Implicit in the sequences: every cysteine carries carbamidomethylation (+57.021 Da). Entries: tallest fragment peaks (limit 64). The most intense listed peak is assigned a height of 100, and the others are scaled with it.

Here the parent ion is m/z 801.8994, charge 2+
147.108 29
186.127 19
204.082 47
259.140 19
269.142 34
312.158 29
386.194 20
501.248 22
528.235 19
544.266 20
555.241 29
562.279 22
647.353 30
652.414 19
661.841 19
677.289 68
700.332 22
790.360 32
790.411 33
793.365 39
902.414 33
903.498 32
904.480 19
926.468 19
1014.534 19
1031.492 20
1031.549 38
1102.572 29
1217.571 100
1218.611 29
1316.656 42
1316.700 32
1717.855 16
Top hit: ATNVDAQLLDESAQK, 99%
Calculated monoisotopic mass: 1601.7897 Da
Error: -3.4 ppm
Backbone bonds with an ion: 9 of 14
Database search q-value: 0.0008
Measured neutral mass: 1601.784 Da
Annotated peaks:
147.108 29 y1
186.127 19 none
204.082 47 none
259.140 19 a3
269.142 34 none
312.158 29 none
386.194 20 b4
501.248 22 b5
528.235 19 none
544.266 20 y5-H2O
555.241 29 b6-NH3
562.279 22 y5
647.353 30 none
652.414 19 none
661.841 19 none
677.289 68 y6
700.332 22 b7
790.360 32 none
790.411 33 y7
793.365 39 precursor-NH3++
902.414 33 none
903.498 32 y8
904.480 19 none
926.468 19 b9
1014.534 19 y9-NH3
1031.492 20 none
1031.549 38 y9
1102.572 29 y10
1217.571 100 y11
1218.611 29 none
1316.656 42 y12
1316.700 32 none
1717.855 16 none

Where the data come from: Source species: Opisthorchis viverrini. Sample details: material: 120k extracellular vesicles from adult worm excretory/secretory products; medium: RPMI 1640 with 1% glucose; extract: intravesicular cargo proteins (sonication release); fraction: gel slice 5. Digestion protease: trypsin. Instrument of acquisition: TripleTOF 6600.